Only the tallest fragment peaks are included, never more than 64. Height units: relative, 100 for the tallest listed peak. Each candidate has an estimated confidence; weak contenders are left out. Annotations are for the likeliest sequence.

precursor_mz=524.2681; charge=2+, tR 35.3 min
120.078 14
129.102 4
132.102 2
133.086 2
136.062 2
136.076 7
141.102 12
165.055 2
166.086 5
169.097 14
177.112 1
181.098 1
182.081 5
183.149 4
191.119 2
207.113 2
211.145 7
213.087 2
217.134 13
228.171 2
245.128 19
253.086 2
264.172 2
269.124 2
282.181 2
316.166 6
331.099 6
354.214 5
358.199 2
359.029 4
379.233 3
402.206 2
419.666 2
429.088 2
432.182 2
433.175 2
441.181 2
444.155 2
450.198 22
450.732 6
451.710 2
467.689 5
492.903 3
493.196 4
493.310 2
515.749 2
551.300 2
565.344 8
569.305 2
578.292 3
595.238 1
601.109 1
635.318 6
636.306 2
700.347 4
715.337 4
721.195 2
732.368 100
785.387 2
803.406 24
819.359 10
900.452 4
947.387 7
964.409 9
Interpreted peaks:
  136.076 Imm-Y
  141.102 int(PA-CO)
  169.097 int(PA)
  182.081 y1
  217.134 a2
  245.128 b2
  269.124 int(PGN)
  316.166 b3
  354.214 int(APGK)
  402.206 y8^2+
  433.175 y4-NH3
  450.198 y4
  450.732 y9^2+
  515.749 prec-NH3^2+
  578.292 y5
  635.318 y6
  715.337 y7-NH3
  732.368 y7
  803.406 y8
  900.452 y9
First choice: FPAPGKPGNY
How sure: high, 99%
Chemical formula: C50H70N12O13
Theoretical neutral mass: 1046.5185 Da
Intensity explained: 63%
Bond coverage: 7 of 9
Protein's organism: Homo sapiens
Order not shown by the fragments: P7-N9

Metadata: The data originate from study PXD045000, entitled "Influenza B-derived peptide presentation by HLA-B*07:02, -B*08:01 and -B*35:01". Origin (species): Homo sapiens. Experimental condition: strain: C1R.B*35:01; material: B-lymphoblastoid cells; genotype: transfected with HLA-B*35:01; treatment: uninfected; extract: HLA class I peptides immunopurified with W6/32 antibody; fraction: pool 2. Note that the peptides were measured with no protease digestion. Source instrument: Q Exactive.